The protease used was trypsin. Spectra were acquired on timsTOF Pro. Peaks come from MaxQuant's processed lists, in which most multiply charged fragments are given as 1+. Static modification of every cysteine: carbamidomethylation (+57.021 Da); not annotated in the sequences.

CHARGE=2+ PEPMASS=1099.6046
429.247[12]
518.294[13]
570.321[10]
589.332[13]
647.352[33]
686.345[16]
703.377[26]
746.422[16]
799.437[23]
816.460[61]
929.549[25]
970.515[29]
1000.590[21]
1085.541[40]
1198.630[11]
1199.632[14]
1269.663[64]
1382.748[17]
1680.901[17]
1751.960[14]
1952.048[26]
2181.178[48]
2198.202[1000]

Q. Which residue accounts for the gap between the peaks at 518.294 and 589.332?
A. The residue matching the gap of 71.038 is alanine (A), residue mass 71.037.

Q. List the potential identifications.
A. VFSLAANLIAIDSHVLCGAVK
Confidence: 99%

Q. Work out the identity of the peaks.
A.
2198.20: prec
1269.66: y12
816.46: b8
1085.54: y10
647.35: y6
970.52: y9
703.38: b7
1952.05: y19
929.55: b9
799.44: b8-NH3
1000.59: b10
1680.90: y16
1382.75: y13
746.42: y7
686.35: b7-NH3
1199.63: y11 isotope
1751.96: y17
589.33: b6
518.29: b5
429.25: b4-H2O
1198.63: y11

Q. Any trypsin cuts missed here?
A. There are none.

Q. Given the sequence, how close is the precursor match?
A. The expected m/z is 1099.6037, making the error +0.8 ppm.

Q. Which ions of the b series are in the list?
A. b5, b6, b7, b8, b9 and b10.

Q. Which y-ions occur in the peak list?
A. y6, y7, y9, y10, y11, y12, y13, y16, y17 and y19.